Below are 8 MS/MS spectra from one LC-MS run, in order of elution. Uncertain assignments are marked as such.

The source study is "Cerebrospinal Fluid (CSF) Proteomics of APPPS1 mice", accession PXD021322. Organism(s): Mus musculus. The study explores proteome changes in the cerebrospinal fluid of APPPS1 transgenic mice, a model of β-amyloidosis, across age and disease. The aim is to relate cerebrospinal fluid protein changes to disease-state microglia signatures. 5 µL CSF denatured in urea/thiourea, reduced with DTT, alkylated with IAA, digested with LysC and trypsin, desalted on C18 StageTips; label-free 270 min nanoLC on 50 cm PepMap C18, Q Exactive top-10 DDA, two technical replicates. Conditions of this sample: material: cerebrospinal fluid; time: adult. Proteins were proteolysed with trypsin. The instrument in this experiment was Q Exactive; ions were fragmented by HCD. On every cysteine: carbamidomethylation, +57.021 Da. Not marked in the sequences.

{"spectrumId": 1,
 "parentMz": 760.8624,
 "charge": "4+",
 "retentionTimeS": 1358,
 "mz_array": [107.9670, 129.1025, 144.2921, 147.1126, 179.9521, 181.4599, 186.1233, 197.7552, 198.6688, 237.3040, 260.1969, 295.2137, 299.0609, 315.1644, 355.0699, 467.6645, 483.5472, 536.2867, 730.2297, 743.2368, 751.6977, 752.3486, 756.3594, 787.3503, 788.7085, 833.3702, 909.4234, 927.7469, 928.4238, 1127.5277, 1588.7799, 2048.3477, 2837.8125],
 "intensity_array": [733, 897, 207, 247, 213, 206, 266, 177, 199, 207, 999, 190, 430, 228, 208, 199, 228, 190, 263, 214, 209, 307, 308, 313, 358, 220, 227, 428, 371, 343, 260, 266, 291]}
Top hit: GKESQEQPVSDSHQQPNESSKQTQDLK picked at isotope +1
Estimated probability: 0.40
Alternative assignments: GKESQEQPVSDSHQQPN[Deamidated]ESSKQTQDLK, probability 0.10
Deamidation and a 13C precursor both add about 1 Da.
Assigned peaks, taking the likeliest candidate: [(129.1025, "y1-H2O"), (147.1126, "y1"), (186.1233, "b2"), (260.1969, "y2"), (315.1644, "b3"), (751.6977, "y20+++"), (756.3594, "precursor-NH3++++"), (787.3503, "b7"), (833.3702, "b15++")]

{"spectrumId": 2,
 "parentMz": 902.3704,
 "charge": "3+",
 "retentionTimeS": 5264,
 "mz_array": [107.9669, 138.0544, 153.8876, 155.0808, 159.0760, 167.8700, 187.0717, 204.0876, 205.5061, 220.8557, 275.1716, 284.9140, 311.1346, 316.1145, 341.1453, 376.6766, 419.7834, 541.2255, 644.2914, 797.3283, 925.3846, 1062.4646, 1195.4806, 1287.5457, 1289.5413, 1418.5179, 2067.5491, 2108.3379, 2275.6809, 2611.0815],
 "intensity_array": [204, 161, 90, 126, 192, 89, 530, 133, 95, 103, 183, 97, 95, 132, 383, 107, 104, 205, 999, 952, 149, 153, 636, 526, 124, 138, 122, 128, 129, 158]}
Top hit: DAEPGADAEPGADAEPGADDAEEVEQK, carrying a sodium ion in place of a proton (+21.982 Da) at an undetermined site
Estimated probability: 0.40
Alternative assignments: none found
Assigned peaks: [(155.0808, "internal PG"), (159.0760, "a2"), (187.0717, "b2"), (275.1716, "y2"), (316.1145, "b3"), (341.1453, "internal PGAD"), (541.2255, "b6"), (644.2914, "y12++"), (925.3846, "y18++"), (1062.4646, "y9"), (1195.4806, "y24++"), (1287.5457, "y12"), (1418.5179, "b15")]

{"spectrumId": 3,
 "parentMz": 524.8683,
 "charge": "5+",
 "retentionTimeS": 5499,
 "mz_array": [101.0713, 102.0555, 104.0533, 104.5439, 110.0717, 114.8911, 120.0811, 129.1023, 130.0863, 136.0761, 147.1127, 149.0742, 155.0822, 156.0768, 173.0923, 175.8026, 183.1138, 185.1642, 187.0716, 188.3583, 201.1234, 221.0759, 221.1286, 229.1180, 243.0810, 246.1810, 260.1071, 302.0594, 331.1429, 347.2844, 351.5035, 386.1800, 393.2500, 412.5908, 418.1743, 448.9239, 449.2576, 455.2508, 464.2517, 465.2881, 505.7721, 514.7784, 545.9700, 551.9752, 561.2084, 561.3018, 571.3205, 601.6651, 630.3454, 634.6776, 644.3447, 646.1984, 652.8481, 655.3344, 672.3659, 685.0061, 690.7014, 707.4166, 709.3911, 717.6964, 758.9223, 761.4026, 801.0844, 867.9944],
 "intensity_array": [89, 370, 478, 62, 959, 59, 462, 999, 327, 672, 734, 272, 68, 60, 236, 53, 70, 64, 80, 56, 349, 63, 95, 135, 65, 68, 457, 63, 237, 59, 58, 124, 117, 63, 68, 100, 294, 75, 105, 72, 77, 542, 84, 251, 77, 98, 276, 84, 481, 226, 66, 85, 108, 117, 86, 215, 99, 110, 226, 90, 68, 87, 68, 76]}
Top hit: MQASNGETFHVLYLTTDRGTIHK picked at isotope +1
Estimated probability: 0.95
Alternative assignments: MQASN[Deamidated]GETFHVLYLTTDRGTIHK, probability 0.05
Deamidation and a 13C precursor both add about 1 Da.
Monoisotopic mass: 2618.2911 Da
Matched intensity: 65%
Bond coverage: 12 of 22
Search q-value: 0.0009
Assigned peaks, taking the likeliest candidate: [(101.0713, "imm Q"), (102.0555, "imm E"), (104.0533, "imm M"), (110.0717, "imm H"), (120.0811, "imm F"), (129.1023, "y1-H2O"), (130.0863, "y1-NH3"), (136.0761, "imm Y"), (147.1127, "y1"), (187.0716, "internal GE"), (243.0810, "b2-NH3"), (260.1071, "b2"), (331.1429, "b3"), (386.1800, "internal TFH"), (418.1743, "b4"), (455.2508, "y8-H2O++"), (464.2517, "y8++"), (505.7721, "y9-H2O++"), (514.7784, "y9++"), (551.9752, "y14+++"), (571.3205, "y10++"), (634.6776, "y16+++"), (644.3447, "y11-NH3++"), (652.8481, "y11++"), (709.3911, "y12++"), (758.9223, "y13++")]

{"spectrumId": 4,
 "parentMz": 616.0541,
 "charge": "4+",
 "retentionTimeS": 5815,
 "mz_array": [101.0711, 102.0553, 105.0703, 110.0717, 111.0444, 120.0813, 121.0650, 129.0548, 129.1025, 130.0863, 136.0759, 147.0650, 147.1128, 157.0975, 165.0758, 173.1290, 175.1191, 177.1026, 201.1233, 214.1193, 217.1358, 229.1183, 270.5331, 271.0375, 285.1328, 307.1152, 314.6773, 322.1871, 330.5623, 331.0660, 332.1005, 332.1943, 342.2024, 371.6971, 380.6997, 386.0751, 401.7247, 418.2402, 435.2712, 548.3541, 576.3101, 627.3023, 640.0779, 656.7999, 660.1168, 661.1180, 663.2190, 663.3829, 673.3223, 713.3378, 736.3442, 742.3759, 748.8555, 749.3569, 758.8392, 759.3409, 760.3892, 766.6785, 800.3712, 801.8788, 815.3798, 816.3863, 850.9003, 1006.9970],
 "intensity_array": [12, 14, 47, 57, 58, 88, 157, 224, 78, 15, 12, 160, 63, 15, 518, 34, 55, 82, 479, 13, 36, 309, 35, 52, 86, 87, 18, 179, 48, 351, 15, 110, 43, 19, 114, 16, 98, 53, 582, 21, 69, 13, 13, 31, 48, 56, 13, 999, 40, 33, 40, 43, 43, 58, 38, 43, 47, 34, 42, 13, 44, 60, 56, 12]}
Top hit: GFPFHSSDIQRDELAPSGTGVSR picked at isotope +1
Estimated probability: 0.85
Alternative assignments: none found
Monoisotopic mass: 2459.1829 Da
Matched intensity: 14%
Bond coverage: 7 of 22
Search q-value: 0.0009
Assigned peaks: [(101.0711, "imm Q"), (102.0553, "imm E"), (110.0717, "imm H"), (120.0813, "imm F"), (175.1191, "y1"), (177.1026, "a2"), (371.6971, "y8-H2O++"), (380.6997, "y8++"), (418.2402, "y4"), (576.3101, "y6"), (673.3223, "b6"), (742.3759, "y8-H2O"), (758.8392, "b13++"), (759.3409, "b13++ iso1"), (760.3892, "y8"), (815.3798, "b14++"), (850.9003, "b15++")]

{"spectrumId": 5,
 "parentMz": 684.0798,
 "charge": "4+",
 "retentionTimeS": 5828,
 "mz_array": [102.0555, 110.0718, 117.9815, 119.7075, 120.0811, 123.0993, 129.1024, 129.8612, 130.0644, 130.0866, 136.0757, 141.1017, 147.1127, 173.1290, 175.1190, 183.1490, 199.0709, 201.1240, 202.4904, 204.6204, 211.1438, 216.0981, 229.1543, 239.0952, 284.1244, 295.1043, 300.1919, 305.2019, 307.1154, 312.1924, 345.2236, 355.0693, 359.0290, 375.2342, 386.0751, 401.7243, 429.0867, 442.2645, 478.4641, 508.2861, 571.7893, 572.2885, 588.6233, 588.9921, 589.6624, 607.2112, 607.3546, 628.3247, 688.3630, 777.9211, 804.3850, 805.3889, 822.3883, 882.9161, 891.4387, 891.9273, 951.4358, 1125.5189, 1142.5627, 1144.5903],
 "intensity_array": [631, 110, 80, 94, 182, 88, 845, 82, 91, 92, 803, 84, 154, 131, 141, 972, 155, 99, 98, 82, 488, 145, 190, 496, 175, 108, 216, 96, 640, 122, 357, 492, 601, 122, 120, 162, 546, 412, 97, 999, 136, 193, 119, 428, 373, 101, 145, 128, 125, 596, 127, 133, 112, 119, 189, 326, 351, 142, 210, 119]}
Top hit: KVQYESSEPADFKVDEDGTVYAVR picked at isotope +1
Estimated probability: 0.90
Alternative assignments: none found
Monoisotopic mass: 2731.2977 Da
Matched intensity: 31%
Bond coverage: 6 of 23
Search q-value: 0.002
Assigned peaks: [(102.0555, "imm E"), (120.0811, "imm F"), (136.0757, "imm Y"), (175.1190, "y1"), (211.1438, "b2-NH3"), (284.1244, "internal PAD"), (345.2236, "y3"), (508.2861, "y4"), (607.3546, "y5"), (804.3850, "b7-H2O"), (805.3889, "b7-H2O iso1"), (822.3883, "b7"), (882.9161, "y16-NH3++"), (891.4387, "y16++"), (951.4358, "b8")]

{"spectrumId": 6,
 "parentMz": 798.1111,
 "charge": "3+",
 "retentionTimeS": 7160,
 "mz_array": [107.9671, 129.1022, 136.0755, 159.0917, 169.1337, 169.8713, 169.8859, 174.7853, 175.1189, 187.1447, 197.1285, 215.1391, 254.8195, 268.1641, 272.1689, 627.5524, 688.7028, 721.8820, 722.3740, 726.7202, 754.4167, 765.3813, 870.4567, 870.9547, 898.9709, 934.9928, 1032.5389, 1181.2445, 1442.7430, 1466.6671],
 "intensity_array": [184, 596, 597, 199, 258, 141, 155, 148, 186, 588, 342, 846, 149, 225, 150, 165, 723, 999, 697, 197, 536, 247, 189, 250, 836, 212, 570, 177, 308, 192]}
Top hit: TLLPVAGPLSPPGAGHTAPGPGVATR picked at isotope +1
Estimated probability: 0.90
Alternative assignments: none found
Monoisotopic mass: 2390.3070 Da
Matched intensity: 62%
Bond coverage: 8 of 25
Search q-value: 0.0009
Assigned peaks: [(175.1189, "y1"), (187.1447, "a2"), (197.1285, "b2-H2O"), (215.1391, "b2"), (268.1641, "internal PVA"), (688.7028, "y23+++"), (721.8820, "y16++"), (754.4167, "y8"), (765.3813, "y17++"), (870.4567, "y19++"), (870.9547, "y19++ iso1"), (898.9709, "y20++"), (1032.5389, "y23++"), (1442.7430, "y16")]

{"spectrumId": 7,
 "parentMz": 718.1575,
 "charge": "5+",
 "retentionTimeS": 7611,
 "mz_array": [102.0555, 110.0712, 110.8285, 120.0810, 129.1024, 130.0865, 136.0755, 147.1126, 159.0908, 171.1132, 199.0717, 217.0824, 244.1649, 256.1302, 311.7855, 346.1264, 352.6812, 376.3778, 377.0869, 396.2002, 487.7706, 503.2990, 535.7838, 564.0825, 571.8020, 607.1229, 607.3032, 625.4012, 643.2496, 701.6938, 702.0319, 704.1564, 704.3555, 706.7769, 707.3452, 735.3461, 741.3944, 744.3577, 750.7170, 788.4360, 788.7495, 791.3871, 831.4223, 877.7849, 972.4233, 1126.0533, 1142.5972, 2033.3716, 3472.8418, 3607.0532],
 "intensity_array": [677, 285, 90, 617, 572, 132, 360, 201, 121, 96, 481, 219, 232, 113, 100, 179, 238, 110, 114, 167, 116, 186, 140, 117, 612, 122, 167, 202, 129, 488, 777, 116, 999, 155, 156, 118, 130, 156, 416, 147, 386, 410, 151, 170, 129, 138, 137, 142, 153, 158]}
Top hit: LGVNKIPAAYHLVSQGHMDAFLESSESPTETTR picked at isotope +1
Estimated probability: 0.40
Alternative assignments: LGVNKIPAAYHLVSQ[Deamidated]GHMDAFLESSESPTETTR, probability 0.35
Deamidation and a 13C precursor both add about 1 Da.
Assigned peaks, taking the likeliest candidate: [(102.0555, "imm E"), (110.0712, "imm H"), (120.0810, "imm F"), (136.0755, "imm Y"), (171.1132, "b2"), (352.6812, "y6++"), (396.2002, "y7++"), (607.3032, "y5"), (625.4012, "b6"), (701.6938, "b20+++"), (702.0319, "b20+++ iso1"), (704.3555, "y6"), (750.7170, "b21+++"), (791.3871, "y7"), (831.4223, "b23+++")]

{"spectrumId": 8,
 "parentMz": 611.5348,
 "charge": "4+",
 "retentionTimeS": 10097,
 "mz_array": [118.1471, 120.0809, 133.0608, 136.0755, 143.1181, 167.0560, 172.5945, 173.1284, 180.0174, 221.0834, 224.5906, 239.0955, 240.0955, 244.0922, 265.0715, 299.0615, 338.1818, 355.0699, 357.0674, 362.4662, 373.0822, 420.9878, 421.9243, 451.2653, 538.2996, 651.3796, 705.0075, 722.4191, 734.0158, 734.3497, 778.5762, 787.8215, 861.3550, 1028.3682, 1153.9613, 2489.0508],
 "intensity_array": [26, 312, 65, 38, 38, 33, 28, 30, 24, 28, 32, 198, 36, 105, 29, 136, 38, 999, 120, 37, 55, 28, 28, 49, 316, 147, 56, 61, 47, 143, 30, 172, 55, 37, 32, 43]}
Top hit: DQSPASHEIATNLGDFAISLYR, carrying a calcium ion in place of two protons (+37.947 Da) at an undetermined site
Estimated probability: 0.40
Alternative assignments: none found
Assigned peaks: [(120.0809, "imm F"), (136.0755, "imm Y"), (244.0922, "b2"), (338.1818, "y2"), (451.2653, "y3"), (538.2996, "y4"), (651.3796, "y5"), (705.0075, "y19+++"), (722.4191, "y6"), (734.0158, "y20+++"), (787.8215, "b15++"), (861.3550, "b16++")]